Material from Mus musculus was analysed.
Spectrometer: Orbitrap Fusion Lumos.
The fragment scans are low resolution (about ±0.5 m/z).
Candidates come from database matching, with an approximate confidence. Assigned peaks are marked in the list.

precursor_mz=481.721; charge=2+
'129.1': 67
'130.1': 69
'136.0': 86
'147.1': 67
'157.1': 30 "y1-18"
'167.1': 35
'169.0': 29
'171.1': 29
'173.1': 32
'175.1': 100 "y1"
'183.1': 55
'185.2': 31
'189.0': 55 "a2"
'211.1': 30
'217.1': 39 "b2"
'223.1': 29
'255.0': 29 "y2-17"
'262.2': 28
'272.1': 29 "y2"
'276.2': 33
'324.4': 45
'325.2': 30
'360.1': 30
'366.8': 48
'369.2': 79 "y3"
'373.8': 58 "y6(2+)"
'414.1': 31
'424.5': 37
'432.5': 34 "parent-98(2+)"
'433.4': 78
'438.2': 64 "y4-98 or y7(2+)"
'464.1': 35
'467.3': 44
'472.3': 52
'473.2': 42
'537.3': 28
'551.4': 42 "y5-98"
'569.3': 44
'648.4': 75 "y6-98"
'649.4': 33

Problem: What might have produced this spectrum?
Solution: SEPIS(ph)PPR
ID confidence: almost certain, 99%